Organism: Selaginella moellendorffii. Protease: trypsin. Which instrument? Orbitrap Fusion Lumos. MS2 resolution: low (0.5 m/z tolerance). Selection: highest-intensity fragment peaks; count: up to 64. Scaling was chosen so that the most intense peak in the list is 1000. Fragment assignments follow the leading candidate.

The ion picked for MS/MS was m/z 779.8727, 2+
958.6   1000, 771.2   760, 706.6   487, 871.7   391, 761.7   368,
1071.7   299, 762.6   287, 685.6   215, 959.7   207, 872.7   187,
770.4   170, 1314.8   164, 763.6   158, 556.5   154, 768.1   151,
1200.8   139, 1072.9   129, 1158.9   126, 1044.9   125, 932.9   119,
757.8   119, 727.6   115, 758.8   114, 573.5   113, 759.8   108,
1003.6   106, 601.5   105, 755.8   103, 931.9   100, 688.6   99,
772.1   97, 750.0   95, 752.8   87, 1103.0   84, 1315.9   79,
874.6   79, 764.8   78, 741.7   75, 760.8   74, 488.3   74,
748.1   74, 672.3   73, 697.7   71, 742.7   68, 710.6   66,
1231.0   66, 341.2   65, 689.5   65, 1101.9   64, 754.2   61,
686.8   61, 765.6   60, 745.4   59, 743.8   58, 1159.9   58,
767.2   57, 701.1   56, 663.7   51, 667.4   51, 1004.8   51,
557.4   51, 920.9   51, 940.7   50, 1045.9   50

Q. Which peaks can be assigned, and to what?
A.
mz,ion
341.2,b3-H2O
488.3,b4
556.5,y6
557.4,y6 M+1
573.5,a5
601.5,b5
685.6,y7
686.8,y7 M+1
688.6,b6
706.6,y14^2
727.6,b7-H2O
745.4,b7
771.2,precursor-H2O^2
871.7,y9
872.7,y9 M+1
874.6,b8
940.7,y10-H2O
958.6,y10
959.7,y10 M+1
1003.6,b9
1071.7,y11
1072.9,y11 M+1
1200.8,y12
1314.8,y13

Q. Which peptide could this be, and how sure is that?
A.
* FPNELSGEEGPTGPK (prob. 99%)

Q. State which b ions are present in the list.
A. b4, b5, b6, b7, b8 and b9.

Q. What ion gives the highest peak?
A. m/z 958.6 represents y10, namely the last 10 residues (SGEEGPTGPK), charge 1+.

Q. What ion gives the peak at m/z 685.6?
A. That peak, m/z 685.6, is y7: the last 7 residues (EGPTGPK), charge 1+.